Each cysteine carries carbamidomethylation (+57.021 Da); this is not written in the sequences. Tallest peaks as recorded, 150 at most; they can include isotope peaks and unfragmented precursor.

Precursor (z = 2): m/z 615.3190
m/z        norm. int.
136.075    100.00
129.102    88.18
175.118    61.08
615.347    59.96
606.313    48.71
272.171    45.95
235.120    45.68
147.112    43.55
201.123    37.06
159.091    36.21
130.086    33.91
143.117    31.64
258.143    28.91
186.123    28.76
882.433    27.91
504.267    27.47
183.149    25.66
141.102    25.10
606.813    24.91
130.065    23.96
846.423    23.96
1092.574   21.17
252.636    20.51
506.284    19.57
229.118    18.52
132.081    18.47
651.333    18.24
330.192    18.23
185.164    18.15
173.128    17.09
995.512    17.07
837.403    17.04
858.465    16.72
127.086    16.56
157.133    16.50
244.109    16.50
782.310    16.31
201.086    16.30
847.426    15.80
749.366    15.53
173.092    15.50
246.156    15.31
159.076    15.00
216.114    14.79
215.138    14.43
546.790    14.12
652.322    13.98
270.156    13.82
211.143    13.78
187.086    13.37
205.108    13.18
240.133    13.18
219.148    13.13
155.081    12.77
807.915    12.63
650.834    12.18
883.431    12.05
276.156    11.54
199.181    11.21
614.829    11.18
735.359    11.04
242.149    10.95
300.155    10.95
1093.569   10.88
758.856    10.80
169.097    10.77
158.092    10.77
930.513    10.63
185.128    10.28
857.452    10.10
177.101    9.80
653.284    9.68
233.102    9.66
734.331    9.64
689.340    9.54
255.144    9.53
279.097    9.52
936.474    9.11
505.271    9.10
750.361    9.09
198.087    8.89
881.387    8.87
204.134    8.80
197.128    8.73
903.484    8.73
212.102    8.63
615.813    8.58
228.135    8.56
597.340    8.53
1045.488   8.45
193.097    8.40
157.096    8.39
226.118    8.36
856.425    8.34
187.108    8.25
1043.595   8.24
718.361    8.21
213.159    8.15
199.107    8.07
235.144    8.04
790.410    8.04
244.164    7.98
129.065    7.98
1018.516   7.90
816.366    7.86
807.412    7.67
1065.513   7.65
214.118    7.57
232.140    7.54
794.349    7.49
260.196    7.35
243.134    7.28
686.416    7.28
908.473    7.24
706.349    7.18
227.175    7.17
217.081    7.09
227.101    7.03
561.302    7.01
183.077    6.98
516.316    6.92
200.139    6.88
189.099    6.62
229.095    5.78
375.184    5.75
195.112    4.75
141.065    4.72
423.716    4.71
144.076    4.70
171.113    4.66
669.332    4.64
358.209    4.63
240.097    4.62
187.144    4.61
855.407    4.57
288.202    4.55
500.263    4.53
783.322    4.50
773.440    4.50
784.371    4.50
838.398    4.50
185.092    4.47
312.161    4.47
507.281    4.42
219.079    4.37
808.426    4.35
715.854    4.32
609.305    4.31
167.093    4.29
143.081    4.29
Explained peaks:
y(1) +K	147.112
y(2) +E	276.156
y(4) +WV	561.302
y(6) +SS	735.359
y(7) +F	882.433
y(8) +L	995.512
y(9) +P	1092.574
y(9)^2	546.790
b(2) +HP	235.120
b(6)	669.332
b(7) +W	855.407
y(1)-18	129.102
y(1)-17	130.086
y(2)-18	258.143
b(3)-18	330.192
b(6)-18	651.333
b(7)-18	837.403
b(8)-18	936.474
b(9)-18	1065.513
parent-18^2	606.313
imm(W)	159.091
parent-18^2 M+1	606.813
y(7) M+1	883.431
y(9) M+1	1093.569
Top candidate: HPLFSSWVEK
Conf.: almost certain, 99%
Other candidates: none
Modifications: none
Explained intensity: 26%
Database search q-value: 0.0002
Precursor neutral mass: 1228.623 Da

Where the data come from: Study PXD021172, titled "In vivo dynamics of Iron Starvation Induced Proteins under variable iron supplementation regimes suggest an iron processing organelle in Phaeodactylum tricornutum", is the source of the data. Sample origin: Phaeodactylum tricornutum. Peptides were generated by digestion with trypsin. MS used: Q Exactive Plus.